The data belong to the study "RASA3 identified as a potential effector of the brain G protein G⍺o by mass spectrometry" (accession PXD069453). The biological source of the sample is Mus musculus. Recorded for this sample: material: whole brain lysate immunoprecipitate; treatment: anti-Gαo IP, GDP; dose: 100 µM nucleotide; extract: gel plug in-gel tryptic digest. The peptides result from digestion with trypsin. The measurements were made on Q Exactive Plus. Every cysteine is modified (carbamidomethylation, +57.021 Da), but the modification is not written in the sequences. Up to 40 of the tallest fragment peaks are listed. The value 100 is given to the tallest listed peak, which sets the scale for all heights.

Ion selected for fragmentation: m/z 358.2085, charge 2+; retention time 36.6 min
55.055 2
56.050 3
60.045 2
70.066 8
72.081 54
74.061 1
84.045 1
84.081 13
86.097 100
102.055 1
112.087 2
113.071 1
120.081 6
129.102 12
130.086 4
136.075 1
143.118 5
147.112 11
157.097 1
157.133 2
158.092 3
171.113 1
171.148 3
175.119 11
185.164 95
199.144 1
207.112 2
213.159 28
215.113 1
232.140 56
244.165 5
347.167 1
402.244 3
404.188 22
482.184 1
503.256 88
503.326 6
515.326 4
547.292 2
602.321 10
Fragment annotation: 175.12 -> y_1+ +R, 232.14 -> y_2+ +G, 347.17 -> y_3+ +D, 404.19 -> y_4+ +G, 503.26 -> y_5+ +V, 602.32 -> y_6+ +V, 213.16 -> b_2+ +LV, 158.09 -> y_1-NH3+, 215.11 -> y_2-NH3+, 185.16 -> a_2+, 129.10 -> int. VG-CO, 157.10 -> int. VG, 171.15 -> int. VV-CO, 199.14 -> int. VV, 72.08 -> immonium V, 86.10 -> immonium L/I, 112.09 -> immonium R-NH3
Possible peptides:
* LVVGDGR, probability 0.99
Monoisotopic mass: 714.4024 Da
Bond coverage: 6 of 6
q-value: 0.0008
From protein: Protein-L-isoaspartate(D-aspartate) O-methyltransferase (Pcmt1, P23506)
Residues: 138-144